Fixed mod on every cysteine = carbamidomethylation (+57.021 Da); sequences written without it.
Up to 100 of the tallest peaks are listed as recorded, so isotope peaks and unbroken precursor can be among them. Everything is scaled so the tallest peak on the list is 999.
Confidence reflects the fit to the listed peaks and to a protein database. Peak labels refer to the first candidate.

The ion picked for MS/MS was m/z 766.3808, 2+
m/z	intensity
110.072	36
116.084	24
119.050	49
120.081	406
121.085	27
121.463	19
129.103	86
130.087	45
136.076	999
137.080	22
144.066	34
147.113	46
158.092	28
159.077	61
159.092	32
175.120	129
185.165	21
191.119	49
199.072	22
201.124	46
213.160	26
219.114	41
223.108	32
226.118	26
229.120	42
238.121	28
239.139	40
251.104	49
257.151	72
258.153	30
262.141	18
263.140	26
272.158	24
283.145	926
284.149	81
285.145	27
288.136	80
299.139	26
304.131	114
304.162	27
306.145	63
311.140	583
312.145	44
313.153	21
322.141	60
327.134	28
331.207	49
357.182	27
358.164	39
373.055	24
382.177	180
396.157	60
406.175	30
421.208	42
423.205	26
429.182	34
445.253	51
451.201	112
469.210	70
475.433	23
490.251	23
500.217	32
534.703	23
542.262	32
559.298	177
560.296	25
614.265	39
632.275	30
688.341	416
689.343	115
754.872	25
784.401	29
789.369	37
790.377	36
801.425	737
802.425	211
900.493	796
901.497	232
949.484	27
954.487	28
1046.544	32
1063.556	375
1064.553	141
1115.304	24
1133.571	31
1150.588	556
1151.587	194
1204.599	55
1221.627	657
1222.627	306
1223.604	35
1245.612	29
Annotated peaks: y1 +R 175.12, y3 +GV 331.21, y4 +N 445.25, y5 +N 559.30, y6 +E 688.34, y7 +I 801.43, y8 +V 900.49, y9 +Y 1063.56, y10 +S 1150.59, y11 +A 1221.63, b2 +YF 311.14, b3 +A 382.18, b4 +S 469.21, b5 +Y 632.28, y1-NH3 158.09, y7-NH3 784.40, y10-NH3 1133.57, y11-NH3 1204.60, b4-H2O 451.20, b5-H2O 614.27, a2 283.15, AS internal 159.08, VI-CO internal 185.17, FA-CO internal 191.12, VI internal 213.16, FA internal 219.11, SY-CO internal 223.11, SY internal 251.10, YV internal 263.14, FAS-H2O internal 288.14, ASY-H2O internal 304.13, FAS internal 306.15, ASY internal 322.14, ASYV internal 421.21, Imm-F 120.08, Imm-Y 136.08, Imm-F isotope 121.09, Imm-Y isotope 137.08, a2 isotope 284.15, b2 isotope 312.15, y5 isotope 560.30, y6 isotope 689.34, y7 isotope 802.43, y8 isotope 901.50, y9 isotope 1064.55, y10 isotope 1151.59, y11 isotope 1222.63
Peptide: YFASYVIENNGVR
Chance of being right: 99%
Modifications: none
Calculated monoisotopic mass: 1530.7467 Da
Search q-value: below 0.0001
From protein: 4-hydroxyphenylpyruvate dioxygenase (FUG_LOCUS355963, A0A2H3FGZ3)
Protein positions: 81-93
Taxon: Gibberella zeae
Observed mass: 1530.747 Da
Order not fixed by the main ion series: Y1-F2, G11-V12

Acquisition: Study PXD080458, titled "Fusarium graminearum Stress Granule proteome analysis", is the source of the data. The biological source of the sample is Fusarium graminearum. Conditions of this sample: extract: stress granule-enriched fraction. Proteins were digested with trypsin. The experiment used Q Exactive as its mass spectrometer.